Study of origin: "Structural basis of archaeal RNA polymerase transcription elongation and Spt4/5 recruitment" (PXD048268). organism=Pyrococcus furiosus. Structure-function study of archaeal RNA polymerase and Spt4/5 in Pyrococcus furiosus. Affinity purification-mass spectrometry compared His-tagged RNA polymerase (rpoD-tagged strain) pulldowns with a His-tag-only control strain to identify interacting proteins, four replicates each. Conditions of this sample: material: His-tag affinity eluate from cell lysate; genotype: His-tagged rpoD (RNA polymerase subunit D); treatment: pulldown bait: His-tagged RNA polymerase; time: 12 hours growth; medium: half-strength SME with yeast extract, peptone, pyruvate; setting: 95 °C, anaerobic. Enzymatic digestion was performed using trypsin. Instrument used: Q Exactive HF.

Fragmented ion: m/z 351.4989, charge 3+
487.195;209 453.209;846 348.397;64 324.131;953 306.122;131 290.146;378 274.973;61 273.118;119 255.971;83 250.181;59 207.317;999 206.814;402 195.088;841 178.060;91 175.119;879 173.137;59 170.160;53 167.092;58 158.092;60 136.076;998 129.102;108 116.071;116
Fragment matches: 136.08 imm Y, 324.13 b3, 175.12 y1, 453.21 y3, 195.09 b2, 290.15 y2, 487.20 b4, 306.12 b3-H2O, 273.12 y2-NH3, 158.09 y1-NH3, 167.09 a2
Possible sequences:
  GHEYIYDR | 99%
Modifications: none
Observed mass: 1051.475 Da